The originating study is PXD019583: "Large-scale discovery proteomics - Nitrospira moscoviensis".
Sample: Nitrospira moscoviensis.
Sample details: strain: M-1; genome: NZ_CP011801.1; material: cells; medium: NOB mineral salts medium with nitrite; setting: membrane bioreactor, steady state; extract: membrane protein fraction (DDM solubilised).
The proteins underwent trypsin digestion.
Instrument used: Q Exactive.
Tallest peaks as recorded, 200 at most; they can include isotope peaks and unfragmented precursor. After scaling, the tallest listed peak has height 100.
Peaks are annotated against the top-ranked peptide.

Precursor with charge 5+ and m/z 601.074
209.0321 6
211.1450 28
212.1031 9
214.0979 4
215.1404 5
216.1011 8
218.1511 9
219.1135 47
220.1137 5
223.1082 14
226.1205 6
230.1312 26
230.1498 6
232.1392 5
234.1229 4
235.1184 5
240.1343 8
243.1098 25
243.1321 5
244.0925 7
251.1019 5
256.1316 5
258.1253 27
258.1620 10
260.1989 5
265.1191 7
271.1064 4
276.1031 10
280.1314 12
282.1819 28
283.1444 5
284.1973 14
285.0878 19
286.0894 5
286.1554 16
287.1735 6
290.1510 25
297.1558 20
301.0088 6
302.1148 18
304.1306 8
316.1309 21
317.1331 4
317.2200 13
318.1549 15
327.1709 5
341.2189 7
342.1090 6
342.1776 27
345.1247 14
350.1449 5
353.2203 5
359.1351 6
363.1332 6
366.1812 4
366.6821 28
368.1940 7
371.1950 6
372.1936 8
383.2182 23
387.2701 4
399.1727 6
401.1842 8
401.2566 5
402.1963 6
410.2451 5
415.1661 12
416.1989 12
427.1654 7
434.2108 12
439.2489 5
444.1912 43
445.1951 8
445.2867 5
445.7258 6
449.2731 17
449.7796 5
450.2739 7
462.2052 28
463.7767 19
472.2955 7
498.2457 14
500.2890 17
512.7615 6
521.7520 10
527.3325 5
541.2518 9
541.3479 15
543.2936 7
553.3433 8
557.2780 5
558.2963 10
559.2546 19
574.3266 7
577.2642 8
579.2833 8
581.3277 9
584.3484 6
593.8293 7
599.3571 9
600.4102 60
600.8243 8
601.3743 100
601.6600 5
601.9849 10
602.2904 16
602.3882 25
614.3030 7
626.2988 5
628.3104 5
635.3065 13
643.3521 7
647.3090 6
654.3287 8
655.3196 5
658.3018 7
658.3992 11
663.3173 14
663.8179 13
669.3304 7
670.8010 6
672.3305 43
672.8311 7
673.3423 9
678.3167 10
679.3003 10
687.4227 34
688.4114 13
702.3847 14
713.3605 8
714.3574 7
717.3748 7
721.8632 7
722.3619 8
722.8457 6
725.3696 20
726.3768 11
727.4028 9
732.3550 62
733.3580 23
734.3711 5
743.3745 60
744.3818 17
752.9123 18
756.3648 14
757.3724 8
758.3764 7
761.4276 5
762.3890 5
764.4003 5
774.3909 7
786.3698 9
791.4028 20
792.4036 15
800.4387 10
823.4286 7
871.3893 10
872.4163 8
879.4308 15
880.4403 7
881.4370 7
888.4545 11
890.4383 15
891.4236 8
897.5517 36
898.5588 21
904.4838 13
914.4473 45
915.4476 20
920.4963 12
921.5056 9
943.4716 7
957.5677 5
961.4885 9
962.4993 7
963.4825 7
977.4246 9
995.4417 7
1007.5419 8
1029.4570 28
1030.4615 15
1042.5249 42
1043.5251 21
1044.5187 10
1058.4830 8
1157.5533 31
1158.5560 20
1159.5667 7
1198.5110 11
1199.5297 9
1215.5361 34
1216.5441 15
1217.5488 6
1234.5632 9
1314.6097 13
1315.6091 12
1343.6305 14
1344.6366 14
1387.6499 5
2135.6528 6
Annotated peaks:
m/z 383.2182: y3 +HAR
m/z 498.2457: y4 +D
m/z 635.3065: y5 +H
m/z 318.1549: y5 2+
m/z 732.3550: y6 +P
m/z 366.6821: y6 2+
m/z 879.4308: y7 +F
m/z 521.7520: y8 2+ +Y
m/z 679.3003: y10 2+ +WE
m/z 977.4246: y24 3+
m/z 258.1253: b2 +AW
m/z 416.1989: b4 +GT
m/z 577.2642: y9-H2O 2+
m/z 670.8010: y10-NH3 2+
m/z 654.3287: b6-NH3
m/z 1234.5632: b11-H2O
m/z 230.1312: a2
m/z 733.3580: y6 iso1
m/z 880.4403: y7 iso1
m/z 881.4370: y7 iso2
Proposed peptides:
1. AWGTVREDYSSYGTAWEYFPHDHAR, 0.90
PTMs: none
Theoretical neutral mass: 3000.3216 Da
Explained intensity: 13%
Cleavages seen: 10 of 24
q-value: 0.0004
Observed mass: 3000.334 Da
Order not fixed by the main ion series: G3-T4, V5-A15, W16-E17, H23-R25
Further peaks fit a co-eluting peptide: ISSM[+15.9949]KDLLPILEQVAK [z=3] - y2 218.1511, y3 317.2200, y5 574.3266, b6 678.3167, b7 791.4028, y8 897.5517, b8 904.4838